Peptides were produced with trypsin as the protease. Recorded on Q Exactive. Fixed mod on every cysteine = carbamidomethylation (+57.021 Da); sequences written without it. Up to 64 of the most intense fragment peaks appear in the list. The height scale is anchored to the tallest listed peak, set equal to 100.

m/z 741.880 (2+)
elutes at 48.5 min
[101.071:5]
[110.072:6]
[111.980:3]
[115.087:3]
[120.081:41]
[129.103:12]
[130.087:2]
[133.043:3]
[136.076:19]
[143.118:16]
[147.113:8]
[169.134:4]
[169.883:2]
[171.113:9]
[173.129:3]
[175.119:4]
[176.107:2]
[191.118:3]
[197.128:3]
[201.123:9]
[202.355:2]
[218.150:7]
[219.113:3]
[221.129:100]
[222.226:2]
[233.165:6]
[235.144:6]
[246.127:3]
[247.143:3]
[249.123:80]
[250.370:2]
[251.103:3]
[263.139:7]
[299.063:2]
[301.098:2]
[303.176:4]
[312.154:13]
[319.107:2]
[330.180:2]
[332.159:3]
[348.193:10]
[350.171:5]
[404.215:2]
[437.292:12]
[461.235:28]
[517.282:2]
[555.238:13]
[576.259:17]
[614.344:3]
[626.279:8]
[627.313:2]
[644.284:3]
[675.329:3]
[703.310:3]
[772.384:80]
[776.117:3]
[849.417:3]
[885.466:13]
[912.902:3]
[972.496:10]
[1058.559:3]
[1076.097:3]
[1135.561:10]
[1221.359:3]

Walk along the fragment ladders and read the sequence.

Precursor m/z 741.880 at 2+ works out to 1481.745 Da neutral mass.

Start at 19.018 (water plus a proton) and follow the y series from the C-terminus:
y1 147.113: +128.095 = K
y2 218.150: +71.037 = A
y 404.215: +186.065 = tentatively W, or A + D, or E + G, order unknown
y 461.235: +57.020 = G
y 576.259: +115.024 = D
y 675.329: +99.070 = V
y 772.384: +97.055 = P
y 885.466: +113.082 = L/I
y 972.496: +87.030 = S
y 1135.561: +163.065 = Y
MH+ exceeds the last y ion by 347.19, corresponding to a gap, left open

b ions: N-terminus first, starting mass one proton (1.007):
b2 249.123: +248.116 = tentatively F + T, order unknown
b3 348.193: +99.070 = V

Putting the steps together: <248.116>VYSLPVDG<186.065>AK. This is not a full sequence. L stands for leucine or isoleucine, which have the same mass.

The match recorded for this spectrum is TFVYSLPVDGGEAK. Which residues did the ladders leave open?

TF weighs 248.116, for the gap of 248.116.
GE weighs 186.064, for the gap of 186.065.
Peptide mass: 1481.740 Da (calculated).

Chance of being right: 0.99
Peak assignments: 120.081 is immonium F; 129.103 is y_1-H2O; 130.087 is y_1-NH3; 136.076 is immonium Y; 147.113 is y_1; 169.134 is PV-CO internal; 197.128 is PV internal; 201.123 is y_2-NH3; 218.150 is y_2; 221.129 is a_2; 235.144 is VY-CO internal; 247.143 is FV internal; 249.123 is b_2; 251.103 is YS internal; 263.139 is VY internal; 312.154 is PVD internal; 330.180 is b_3-H2O; 332.159 is VYS-H2O internal; 348.193 is b_3; 350.171 is VYS internal; 404.215 is y_4; 461.235 is y_5; 555.238 is PVDGGE internal; 576.259 is y_6; 675.329 is y_7; 772.384 is y_8; 885.466 is y_9; 972.496 is y_10; 1135.561 is y_11